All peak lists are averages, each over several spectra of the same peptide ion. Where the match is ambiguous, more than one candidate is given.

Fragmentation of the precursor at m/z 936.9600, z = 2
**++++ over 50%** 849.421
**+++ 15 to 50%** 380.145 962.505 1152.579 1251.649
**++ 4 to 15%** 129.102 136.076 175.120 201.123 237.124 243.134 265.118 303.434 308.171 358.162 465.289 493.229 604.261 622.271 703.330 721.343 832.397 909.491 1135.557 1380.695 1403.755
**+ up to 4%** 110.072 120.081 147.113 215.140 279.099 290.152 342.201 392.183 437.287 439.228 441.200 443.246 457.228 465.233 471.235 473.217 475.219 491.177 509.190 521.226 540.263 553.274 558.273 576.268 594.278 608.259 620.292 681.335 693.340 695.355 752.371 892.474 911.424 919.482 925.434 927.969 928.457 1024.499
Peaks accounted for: 136.076: imm(Y), 175.120: y1, 215.140: internal LE-CO, 237.124: a2, 243.134: internal LE, 265.118: b2, 279.099: internal YD, 290.152: internal VW(+3.99), 342.201: internal LEV, 358.162: internal DLE, 380.145: b3, 392.183: internal YDL, 439.228: y3, 457.228: internal DLEV, 465.233: a4, 475.219: b4-H2O, 493.229: b4, 521.226: internal YDLE, 553.274: y4, 594.278: a5, 604.261: b5-H2O, 622.271: b5, 681.335: y5, 693.340: a6, 703.330: b6-H2O, 721.343: b6, 752.371: y6, 832.397: y7-NH3, 849.421: y7, 962.505: y8, 1024.499: b8, 1135.557: y9-NH3, 1152.579: y9, 1251.649: y10, 1380.695: y11
Peptide: TYDLEVW(+3.99)IPAQNTYR
Confidence: high, 99%
Modified residues: oxidation to kynurenine on W7
Chemical formula: C85H125N21O27
Matched intensity: 78%
Bond coverage: 12 of 14
Species: Escherichia coli
Order taken from the database: T1-Y2, T13-Y14

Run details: Sample origin: Escherichia coli. MS/MS fragmentation: HCD.